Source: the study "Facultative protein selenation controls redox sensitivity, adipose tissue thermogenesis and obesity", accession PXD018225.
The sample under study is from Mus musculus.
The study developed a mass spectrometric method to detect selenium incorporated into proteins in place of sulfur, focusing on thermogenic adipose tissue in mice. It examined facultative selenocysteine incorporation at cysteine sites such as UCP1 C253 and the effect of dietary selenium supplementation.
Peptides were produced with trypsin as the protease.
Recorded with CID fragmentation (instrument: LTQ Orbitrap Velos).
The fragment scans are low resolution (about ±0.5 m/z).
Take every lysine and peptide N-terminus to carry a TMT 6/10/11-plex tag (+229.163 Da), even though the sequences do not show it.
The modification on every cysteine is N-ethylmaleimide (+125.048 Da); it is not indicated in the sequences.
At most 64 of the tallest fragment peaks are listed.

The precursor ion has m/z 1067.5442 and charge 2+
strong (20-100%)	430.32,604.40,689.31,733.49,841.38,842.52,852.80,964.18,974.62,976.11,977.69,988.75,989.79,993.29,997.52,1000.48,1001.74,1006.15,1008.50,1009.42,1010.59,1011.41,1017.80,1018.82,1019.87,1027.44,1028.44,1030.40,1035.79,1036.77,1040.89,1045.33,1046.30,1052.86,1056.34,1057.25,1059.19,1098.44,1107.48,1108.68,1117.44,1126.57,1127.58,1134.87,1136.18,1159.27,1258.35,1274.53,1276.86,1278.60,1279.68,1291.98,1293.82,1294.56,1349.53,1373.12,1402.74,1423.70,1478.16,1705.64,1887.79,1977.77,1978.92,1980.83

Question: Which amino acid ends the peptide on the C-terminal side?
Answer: K, lysine.

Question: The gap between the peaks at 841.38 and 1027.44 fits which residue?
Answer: Subtraction gives 186.06, which matches the residue mass of tryptophan (W) (186.08).

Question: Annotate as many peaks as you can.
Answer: 430.32 (b2), 604.40 (y2), 733.49 (y3), 841.38 (b6), 842.52 (b6 13C), 852.80 (y11^2), 1008.50 (y5), 1009.42 (y5 13C), 1027.44 (b7), 1107.48 (y6), 1126.57 (b8), 1127.58 (b8 13C), 1293.82 (y7)

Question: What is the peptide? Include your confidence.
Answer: AEGPQEWVFQECK
Reliability: 99%

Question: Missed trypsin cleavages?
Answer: Count: 0.

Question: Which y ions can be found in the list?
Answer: y2, y3, y5, y6, y7 and y11.